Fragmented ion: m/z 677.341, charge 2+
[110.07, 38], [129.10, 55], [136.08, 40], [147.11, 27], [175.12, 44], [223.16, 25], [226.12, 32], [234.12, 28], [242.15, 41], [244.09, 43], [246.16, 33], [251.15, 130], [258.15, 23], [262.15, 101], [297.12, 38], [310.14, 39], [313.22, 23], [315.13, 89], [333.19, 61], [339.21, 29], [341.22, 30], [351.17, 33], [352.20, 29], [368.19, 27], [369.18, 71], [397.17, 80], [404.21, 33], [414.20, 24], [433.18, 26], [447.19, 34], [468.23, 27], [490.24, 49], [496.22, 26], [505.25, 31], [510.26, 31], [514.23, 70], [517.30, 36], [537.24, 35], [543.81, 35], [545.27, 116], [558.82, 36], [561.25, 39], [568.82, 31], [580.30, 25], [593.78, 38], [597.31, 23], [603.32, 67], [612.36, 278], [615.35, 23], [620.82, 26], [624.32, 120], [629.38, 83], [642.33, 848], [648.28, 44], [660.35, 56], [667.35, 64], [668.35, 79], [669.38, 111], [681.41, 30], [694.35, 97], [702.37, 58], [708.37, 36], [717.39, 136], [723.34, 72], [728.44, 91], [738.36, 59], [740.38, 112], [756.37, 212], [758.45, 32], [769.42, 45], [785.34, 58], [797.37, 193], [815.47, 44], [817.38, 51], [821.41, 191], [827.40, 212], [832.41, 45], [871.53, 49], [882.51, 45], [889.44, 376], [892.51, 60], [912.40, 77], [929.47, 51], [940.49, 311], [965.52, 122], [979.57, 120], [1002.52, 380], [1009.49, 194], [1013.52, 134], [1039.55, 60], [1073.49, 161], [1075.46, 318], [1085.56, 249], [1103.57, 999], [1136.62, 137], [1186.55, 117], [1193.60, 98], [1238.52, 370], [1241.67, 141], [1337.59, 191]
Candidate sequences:
  QDAVLANPPDWK: 90%
Calculated mass: 1352.6725 Da | Species: Toxoplasma gondii | Neutral mass: 1352.667 Da | Residues whose order the peaks leave open: Q1-D2, P9-D10
Annotation:
y1-H2O	129.10
y1	147.11
b2	244.09
b3-H2O	297.12
internal-PPD	310.14
b3	315.13
y2	333.19
b4-NH3	397.17
b4	414.20
internal-PPDW	496.22
y4	545.27
b6-H2O	580.30
y5-H2O	624.32
y5	642.33
b7-H2O	694.35
y6-H2O	738.36
y6	756.37
y7	827.40
b9-NH3	889.44
y8	940.49
Probable second peptide in the scan: LVDRVDALMVEHSPEC[+57.0215]R/3 at m/z 676.00, with y1 175.12, y4 561.25, y5 648.28, b7 769.42, y6 785.34, b8 882.51, b11 1241.67

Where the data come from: The study covers Homo sapiens and Toxoplasma gondii RH. Proteins were subjected to digestion with trypsin. The data come from Q Exactive HF.